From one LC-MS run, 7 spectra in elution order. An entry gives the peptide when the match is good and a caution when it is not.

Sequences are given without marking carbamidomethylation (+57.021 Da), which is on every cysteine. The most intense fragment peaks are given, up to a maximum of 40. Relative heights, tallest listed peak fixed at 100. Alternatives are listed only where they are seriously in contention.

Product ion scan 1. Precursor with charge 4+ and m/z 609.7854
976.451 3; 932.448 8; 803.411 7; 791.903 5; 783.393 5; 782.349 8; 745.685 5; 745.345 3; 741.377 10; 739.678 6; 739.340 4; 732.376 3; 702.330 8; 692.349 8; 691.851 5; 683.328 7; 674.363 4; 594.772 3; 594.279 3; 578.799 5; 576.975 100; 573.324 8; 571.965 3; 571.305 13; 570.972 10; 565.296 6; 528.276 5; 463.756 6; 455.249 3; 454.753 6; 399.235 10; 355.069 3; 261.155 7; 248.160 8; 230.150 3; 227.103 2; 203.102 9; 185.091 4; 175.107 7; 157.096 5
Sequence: TTEGPSATKPDDKEQSKEMN(deam)NK
Reliability: low, 55%
Other contenders: TTEGPSATKPDDKEQ(deam)SKEMNNK (very low, 10%); none of these (very low, 35%)
Localization is not certain.
Precursor neutral mass: 2435.112 Da
Fragment ions, assuming the first: 261.155 y2+, 782.349 y13++, 932.448 y16++, 683.328 y18+++, 702.330 y19+++, 203.102 b2+, 185.091 b2-H2O+, 175.107 a2+

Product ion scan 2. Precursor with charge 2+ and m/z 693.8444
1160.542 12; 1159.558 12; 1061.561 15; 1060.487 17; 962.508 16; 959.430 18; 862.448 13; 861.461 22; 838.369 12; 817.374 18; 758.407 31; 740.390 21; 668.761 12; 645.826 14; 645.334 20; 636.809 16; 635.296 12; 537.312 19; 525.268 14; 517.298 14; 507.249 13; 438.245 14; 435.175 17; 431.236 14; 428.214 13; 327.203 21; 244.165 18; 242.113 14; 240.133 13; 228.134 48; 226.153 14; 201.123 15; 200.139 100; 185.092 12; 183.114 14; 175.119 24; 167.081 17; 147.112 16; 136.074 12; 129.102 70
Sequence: NIVTPRT(ph)PPPSQ
Reliability: fairly high, 95%
Other contenders: NIVTPRTPPPS(ph)Q (very low, 5%)
Localization is not certain.
Theoretical neutral mass: 1385.6704 Da
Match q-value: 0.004
Precursor neutral mass: 1385.674 Da
Fragment ions, assuming the first: 428.214 y4+, 525.268 y5+, 959.430 y8+, 1060.487 y9+, 1159.558 y10+, 636.809 y11++, 228.134 b2+, 327.203 b3+, 507.249 y5-H2O+, 861.461 y8-H3PO4+, 431.236 y8-H3PO4++, 962.508 y9-H3PO4+, 1061.561 y10-H3PO4+, 200.139 a2+, 167.081 internal PS-H2O, 183.114 internal VT-H2O, 185.092 internal PS, 201.123 internal VT, 435.175 internal PRT(ph)

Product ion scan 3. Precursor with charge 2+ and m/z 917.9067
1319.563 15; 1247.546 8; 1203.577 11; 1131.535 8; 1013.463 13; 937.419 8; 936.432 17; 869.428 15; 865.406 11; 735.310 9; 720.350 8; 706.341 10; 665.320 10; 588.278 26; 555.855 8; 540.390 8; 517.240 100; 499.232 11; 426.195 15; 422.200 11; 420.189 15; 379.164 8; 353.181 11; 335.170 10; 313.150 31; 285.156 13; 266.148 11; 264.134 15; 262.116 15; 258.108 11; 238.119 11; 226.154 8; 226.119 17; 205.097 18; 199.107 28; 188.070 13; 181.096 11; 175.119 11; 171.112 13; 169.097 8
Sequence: KSS(ph)PPASSPQAEAPTGGW
Reliability: medium, 65%
Other contenders: KS(ph)SPPASSPQAEAPTGGW (very low, 15%); KSSPPAS(ph)SPQAEAPTGGW (very low, 5%); none of these (very low, 15%)
Localization is not certain.
Precursor neutral mass: 1833.799 Da
Fragment ions, assuming the first: 205.097 y1+, 262.116 y2+, 420.189 y4+, 517.240 y5+, 588.278 y6+, 1013.463 y10+, 735.310 b7+, 1247.546 b12+, 499.232 y5-H2O+, 199.107 b2-NH3+, 285.156 b3-H3PO4+, 169.097 internal PA, 226.119 internal PQ, 266.148 internal PPA, 313.150 internal SPQ, 353.181 internal PPAS, 426.195 internal PQAE

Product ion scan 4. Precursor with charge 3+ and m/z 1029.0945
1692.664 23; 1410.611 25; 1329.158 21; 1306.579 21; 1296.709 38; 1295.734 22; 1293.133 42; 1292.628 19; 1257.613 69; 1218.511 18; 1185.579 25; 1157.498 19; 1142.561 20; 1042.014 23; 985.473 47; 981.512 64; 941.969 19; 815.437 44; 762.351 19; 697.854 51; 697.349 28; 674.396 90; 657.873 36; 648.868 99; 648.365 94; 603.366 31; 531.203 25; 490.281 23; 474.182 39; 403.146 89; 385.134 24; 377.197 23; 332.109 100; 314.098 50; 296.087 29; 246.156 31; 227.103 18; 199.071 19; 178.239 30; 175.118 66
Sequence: DMPHPLAGSSSEEAVGGDST(ph)PS(ph)PDLLMAR picked at isotope +1
Reliability: very low, 35%
Other contenders: DMPHPLAGSSSEEAVGGDS(ph)TPS(ph)PDLLMAR picked at isotope +1 (very low, 20%); DMPHPLAGS(ph)SSEEAVGGDSTPS(ph)PDLLMAR picked at isotope +1 (very low, 10%); DMPHPLAGSS(ph)SEEAVGGDSTPS(ph)PDLLMAR picked at isotope +1 (very low, 10%); none of these (very low, 25%)
Localization is not certain.
Precursor neutral mass: 3084.262 Da (M+1 peak)
Fragment ions, assuming the first: 175.118 y1+, 246.156 y2+, 377.197 y3+, 490.281 y4+, 603.366 y5+, 815.437 y7+, 762.351 b7+, 981.512 y9-H3PO4+, 1410.611 y27-H2O++

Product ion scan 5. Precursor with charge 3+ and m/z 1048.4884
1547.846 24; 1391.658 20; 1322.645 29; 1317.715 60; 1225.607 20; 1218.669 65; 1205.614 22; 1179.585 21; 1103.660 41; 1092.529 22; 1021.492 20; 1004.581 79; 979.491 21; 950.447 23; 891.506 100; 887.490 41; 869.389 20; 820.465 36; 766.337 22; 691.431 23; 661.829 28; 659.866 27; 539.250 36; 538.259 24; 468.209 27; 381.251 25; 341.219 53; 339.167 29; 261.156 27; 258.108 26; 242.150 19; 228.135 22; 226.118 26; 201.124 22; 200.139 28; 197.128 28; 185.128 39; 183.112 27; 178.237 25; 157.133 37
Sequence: ALLT(ph)PQDEECADGDTEVDVIAEQLKFR picked at isotope +1
Reliability: fairly high, 85%
Other contenders: none of these (very low, 15%)
Theoretical neutral mass: 3141.4213 Da
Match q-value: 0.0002
Precursor neutral mass: 3142.443 Da (M+1 peak)
Fragment ions: 691.431 y5+, 820.465 y6+, 891.506 y7+, 1004.581 y8+, 1103.660 y9+, 1218.669 y10+, 1547.846 y13+, 185.128 b2+, 381.251 b4-H3PO4+, 157.133 a2+

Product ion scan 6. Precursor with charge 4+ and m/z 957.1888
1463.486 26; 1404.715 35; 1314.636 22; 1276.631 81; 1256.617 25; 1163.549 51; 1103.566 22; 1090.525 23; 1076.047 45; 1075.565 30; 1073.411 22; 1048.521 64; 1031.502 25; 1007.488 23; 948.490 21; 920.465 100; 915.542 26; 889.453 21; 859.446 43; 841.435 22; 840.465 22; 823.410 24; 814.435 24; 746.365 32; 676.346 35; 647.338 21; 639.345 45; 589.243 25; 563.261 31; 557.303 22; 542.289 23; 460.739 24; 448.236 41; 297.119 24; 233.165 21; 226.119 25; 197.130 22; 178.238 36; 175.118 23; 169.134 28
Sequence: SKDEEADS(ph)DNYEVLFNLEELKLDQPFIDCIR picked at isotope +1
Reliability: low, 55%
Other contenders: SKDEEADS(ph)DNYEVLFN(deam)LEELKLDQPFIDCIR (very low, 20%); S(ph)KDEEADSDNYEVLFNLEELKLDQPFIDCIR picked at isotope +1 (very low, 10%); none of these (very low, 15%)
Precursor neutral mass: 3824.726 Da (M+1 peak)
Fragment ions, assuming the first: 175.118 y1+, 448.236 y3+, 563.261 y4+, 676.346 y5+, 823.410 y6+, 920.465 y7+, 460.739 y7++, 1048.521 y8+, 1163.549 y9+, 1276.631 y10+, 1404.715 y11+, 1075.565 y17++, 589.243 b5+, 1463.486 b12+, 1031.502 y8-NH3+, 1073.411 b10-H3PO4+, 226.119 internal QP

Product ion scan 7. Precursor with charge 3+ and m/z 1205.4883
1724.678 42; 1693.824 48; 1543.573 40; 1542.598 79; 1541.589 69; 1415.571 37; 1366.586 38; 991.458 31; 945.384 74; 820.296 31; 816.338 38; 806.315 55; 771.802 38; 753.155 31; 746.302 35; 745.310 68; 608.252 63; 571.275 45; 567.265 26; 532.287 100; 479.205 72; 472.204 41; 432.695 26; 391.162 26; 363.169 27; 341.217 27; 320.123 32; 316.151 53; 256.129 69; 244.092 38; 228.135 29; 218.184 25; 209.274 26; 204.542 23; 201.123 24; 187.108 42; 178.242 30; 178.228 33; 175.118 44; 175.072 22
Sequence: SSVSDLVNSLTSEMLMLS(ph)PGS(ph)EEDEAHEGCSR picked at isotope +1
Reliability: medium, 70%
Other contenders: none of these (very low, 30%)
Precursor neutral mass: 3613.443 Da (M+1 peak)
Fragment ions: 175.118 y1+, 479.205 y4+, 608.252 y5+, 745.310 y6+, 816.338 y7+, 945.384 y8+, 820.296 y14++, 175.072 b2+, 1541.589 y14-H3PO4+, 256.129 b3-H2O+, 571.275 b6-H2O+, 316.151 internal SDL, 1542.598 y14-H3PO4+ iso1

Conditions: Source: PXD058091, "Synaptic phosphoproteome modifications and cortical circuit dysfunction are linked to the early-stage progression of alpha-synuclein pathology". Organism of origin: Mus musculus. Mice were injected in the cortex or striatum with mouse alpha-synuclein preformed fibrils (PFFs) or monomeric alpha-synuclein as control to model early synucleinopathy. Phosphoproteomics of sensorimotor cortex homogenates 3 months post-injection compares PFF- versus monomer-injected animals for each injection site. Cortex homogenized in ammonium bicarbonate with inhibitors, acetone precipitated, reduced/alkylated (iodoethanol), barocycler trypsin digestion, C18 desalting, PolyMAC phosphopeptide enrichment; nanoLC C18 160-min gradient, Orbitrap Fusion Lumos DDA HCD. The sample: strain: C57; material: sensorimotor cortex homogenate; treatment: alpha-synuclein preformed fibrils; time: 3 months post-injection; extract: phosphopeptide enrichment (PolyMAC). Digested with trypsin. Mass spectrometer Orbitrap Fusion Lumos, fragmentation HCD.